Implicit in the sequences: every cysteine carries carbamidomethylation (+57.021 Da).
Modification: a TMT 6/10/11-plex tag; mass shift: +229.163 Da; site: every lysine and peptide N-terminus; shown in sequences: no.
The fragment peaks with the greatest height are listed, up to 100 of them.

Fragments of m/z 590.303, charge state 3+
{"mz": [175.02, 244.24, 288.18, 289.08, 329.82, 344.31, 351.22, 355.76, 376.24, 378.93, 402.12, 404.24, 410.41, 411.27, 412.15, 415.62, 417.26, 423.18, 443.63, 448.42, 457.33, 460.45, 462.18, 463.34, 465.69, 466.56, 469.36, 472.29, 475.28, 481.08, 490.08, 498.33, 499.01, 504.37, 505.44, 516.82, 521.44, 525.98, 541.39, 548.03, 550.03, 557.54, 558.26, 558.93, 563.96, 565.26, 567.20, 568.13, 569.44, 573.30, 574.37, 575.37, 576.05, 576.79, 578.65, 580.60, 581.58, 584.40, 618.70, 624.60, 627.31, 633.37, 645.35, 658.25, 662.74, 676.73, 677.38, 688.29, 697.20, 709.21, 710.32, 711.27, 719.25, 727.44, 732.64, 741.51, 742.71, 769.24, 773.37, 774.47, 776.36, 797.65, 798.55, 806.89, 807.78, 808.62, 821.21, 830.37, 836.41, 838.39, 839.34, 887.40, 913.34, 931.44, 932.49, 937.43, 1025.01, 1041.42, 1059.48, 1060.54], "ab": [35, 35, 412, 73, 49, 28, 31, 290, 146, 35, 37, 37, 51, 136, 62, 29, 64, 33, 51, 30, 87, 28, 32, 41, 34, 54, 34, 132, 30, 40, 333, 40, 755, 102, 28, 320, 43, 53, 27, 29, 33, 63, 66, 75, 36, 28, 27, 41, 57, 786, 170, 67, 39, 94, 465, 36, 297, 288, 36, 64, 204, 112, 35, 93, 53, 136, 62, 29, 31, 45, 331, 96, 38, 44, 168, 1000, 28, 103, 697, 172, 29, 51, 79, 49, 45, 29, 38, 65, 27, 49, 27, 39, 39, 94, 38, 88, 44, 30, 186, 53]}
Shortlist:
  NQWDGTQHGVELR, probability 0.99
PTMs: only the fixed ones
Formula: C73[13C]4H118N23[15N]O24
Theoretical neutral mass: 1767.8855 Da
Matched intensity: 56%
Backbone bonds with an ion: 11 of 12
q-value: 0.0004
Protein: Utrophin (UTRN, P46939)
Residues: 2315-2327
Ion assignments: y1+ (175.02), y2+ (288.18), y6++ (355.76), y3+ (417.26), b6-H2O++ (457.33), b2+ (472.29), y4-H2O+ (498.33), y9++ (499.01), y5+ (573.30), y5+ iso1 (574.37), parent-H2O+++ (584.40), b9++ (627.31), b3+ (658.25), b10++ (676.73), y6+ (710.32), y6+ iso1 (711.27), b11++ (741.51), b4+ (773.37), b4+ iso1 (774.47), b5+ (830.37), y7+ (838.39), y7+ iso1 (839.34), b6+ (931.44), b6+ iso1 (932.49), b7+ (1059.48), b7+ iso1 (1060.54)

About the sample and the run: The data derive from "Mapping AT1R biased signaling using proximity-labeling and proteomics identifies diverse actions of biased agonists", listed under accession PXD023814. The sample was taken from Homo sapiens. Conditions of this sample: material: cells (streptavidin-enriched proximity-labeled proteins); genotype: doxycycline-inducible AT1R-APEX overexpression; extract: biotin-streptavidin enrichment; method: TMT multiplexed labeling, Orbitrap. Digestion protease: trypsin. Fragment ions were generated by CID. Fragment m/z values are accurate only to about 0.5.